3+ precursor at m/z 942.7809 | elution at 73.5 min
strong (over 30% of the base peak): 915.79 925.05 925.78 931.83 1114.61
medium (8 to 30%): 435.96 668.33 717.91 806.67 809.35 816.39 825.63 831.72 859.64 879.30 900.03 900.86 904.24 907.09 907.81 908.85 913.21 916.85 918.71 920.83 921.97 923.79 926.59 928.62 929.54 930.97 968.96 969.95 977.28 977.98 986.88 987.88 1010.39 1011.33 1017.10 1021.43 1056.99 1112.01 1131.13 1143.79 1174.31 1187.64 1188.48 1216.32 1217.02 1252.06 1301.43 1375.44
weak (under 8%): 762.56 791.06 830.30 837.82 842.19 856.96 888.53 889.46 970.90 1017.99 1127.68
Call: QPVAGFDASPVFHVSNYPEFISM(ox)DR
Confidence: 90%
Not ruled out: -
Modified residues: oxidation on M23
Chemical formula: C128H184N32O39S
Calculated monoisotopic mass: 2825.3119 Da
Error: +3.2 ppm
Share of listed intensity explained: 13%
From protein: C-type LECtin (hrg-11.2, Q19853)
Protein positions: 738-762
Neutral mass: 2825.321 Da
Order not fixed by the main ion series: Q1-P2, F6-D7, A8-V11, F12-Y17, P18-R25
Peak labels: 1010.39 [y8]; 879.30 [y14^2]; 1056.99 [y18^2]; 1187.64 [y20^2 +FD]; 1216.32 [y21^2 +G]; 1252.06 [y22^2 +A]; 1301.43 [y23^2 +V]; 668.33 [b13-H2O^2]; 717.91 [b14-H2O^2]

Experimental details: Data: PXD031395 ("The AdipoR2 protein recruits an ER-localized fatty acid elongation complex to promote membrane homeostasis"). Species in the dataset: Caenorhabditis elegans and Homo sapiens. Conditions of this sample: material: whole worms; genotype: HA::PAQR-2 (endogenous tag); extract: anti-HA immunoprecipitate; method: Orbitrap Fusion, CID ion trap. Digest: trypsin. Fragmentation method: CID. Fragment masses are of low resolution, good to about 0.5 m/z.